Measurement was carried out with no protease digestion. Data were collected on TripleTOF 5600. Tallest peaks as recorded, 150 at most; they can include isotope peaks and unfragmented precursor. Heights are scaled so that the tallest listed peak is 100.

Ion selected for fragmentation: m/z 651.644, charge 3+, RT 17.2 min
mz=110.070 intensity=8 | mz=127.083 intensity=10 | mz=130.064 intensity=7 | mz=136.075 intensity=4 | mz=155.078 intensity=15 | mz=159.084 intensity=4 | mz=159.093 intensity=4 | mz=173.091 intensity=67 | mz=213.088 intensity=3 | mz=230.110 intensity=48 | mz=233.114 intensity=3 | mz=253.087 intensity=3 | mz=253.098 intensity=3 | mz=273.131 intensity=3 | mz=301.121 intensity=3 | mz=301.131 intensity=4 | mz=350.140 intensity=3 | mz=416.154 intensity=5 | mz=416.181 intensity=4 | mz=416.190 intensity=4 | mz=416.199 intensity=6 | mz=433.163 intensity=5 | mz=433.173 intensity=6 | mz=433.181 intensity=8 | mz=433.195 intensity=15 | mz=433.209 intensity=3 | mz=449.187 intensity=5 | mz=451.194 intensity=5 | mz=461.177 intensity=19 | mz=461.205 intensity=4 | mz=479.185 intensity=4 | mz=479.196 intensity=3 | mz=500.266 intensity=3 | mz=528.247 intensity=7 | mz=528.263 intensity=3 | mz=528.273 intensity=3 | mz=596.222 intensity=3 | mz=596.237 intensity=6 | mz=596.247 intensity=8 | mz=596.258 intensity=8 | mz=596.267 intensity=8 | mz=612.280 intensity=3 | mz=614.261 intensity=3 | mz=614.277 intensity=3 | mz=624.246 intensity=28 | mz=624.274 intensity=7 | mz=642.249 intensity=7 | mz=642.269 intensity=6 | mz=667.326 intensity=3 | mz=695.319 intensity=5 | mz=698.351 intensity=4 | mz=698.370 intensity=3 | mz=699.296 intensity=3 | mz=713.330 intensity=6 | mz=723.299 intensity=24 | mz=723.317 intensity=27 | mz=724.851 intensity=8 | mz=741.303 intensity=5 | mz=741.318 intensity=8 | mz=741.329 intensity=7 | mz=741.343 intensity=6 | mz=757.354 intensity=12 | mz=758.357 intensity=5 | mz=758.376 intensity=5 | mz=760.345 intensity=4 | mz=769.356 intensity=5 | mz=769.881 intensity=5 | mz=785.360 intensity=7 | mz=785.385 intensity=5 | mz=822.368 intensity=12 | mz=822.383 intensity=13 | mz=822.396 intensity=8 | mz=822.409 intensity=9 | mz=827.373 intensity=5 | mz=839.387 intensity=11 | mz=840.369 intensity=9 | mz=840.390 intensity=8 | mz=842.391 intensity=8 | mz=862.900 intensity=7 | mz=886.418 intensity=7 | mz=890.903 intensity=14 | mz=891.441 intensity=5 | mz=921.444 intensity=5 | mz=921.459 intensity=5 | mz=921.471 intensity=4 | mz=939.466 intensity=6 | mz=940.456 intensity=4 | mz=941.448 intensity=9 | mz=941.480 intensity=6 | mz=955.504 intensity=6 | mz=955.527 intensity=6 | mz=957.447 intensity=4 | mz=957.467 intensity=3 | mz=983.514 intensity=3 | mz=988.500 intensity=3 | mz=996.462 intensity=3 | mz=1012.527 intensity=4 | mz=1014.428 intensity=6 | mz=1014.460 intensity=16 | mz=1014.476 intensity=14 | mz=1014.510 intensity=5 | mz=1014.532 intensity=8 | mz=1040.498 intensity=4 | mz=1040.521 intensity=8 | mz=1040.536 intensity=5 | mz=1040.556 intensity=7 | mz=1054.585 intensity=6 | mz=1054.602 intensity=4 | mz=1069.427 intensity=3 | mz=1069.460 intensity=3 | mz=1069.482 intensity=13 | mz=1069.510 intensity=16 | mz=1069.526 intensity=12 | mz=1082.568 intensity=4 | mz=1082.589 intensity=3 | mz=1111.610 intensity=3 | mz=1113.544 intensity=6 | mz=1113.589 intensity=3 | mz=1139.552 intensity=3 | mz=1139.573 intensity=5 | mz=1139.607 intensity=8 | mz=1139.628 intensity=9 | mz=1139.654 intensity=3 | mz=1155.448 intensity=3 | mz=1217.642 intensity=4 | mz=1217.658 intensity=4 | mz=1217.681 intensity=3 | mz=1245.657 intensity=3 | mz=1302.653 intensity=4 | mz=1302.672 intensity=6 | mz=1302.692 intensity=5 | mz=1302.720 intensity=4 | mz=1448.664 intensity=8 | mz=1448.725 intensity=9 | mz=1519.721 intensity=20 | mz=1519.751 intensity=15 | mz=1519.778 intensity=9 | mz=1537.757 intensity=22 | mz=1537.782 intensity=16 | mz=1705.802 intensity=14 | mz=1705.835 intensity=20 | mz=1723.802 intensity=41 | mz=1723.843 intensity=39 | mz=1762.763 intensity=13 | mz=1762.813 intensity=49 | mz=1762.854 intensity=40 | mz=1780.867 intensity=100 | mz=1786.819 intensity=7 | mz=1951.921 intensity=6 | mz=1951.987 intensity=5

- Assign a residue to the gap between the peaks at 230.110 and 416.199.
  That is a gap of 186.089, so it matches tryptophan (W) (residue mass 186.079).

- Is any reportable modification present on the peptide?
  No, there is none to report.

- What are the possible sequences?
  EPDHYVVVGAQRDAWGPG
Assignment confidence: strong

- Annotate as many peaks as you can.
  b16 1780.867, y2 173.091, b16-H2O 1762.813, y3 230.110, b15 1723.802, b5-H2O 624.246, b6-H2O 723.317, b14 1537.757, b14-H2O 1519.721, b4-H2O 461.177, y2-H2O 155.078, b15-H2O 1705.802, y10 1014.476, b16^2+ 890.903, b7-H2O 822.383, b7 840.369, immonium H 110.070, b6 741.318, b13-H2O 1448.664, b13-H2O^2+ 724.851, y8 886.418, b5 642.249, y7-NH3 741.329, y11 1113.544, y4 416.199, b8 939.466, a6 713.330, internal-DHY 416.154, a4 451.194, y7 758.376, b14^2+ 769.356, b8-H2O 921.444, b14-H2O^2+ 760.345, y9 957.447, b4 479.185, immonium W 159.093, y9-NH3 940.456, immonium Y 136.075, internal-HY 301.131, internal-PDH 350.140, b9 996.462, internal-PD 213.088, a5 614.261, internal-HY-CO 273.131, internal-PDHYV 612.280, b12-H2O^2+ 667.326

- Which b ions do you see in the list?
  b4, b5, b6, b7, b8, b9, b14, b15 and b16.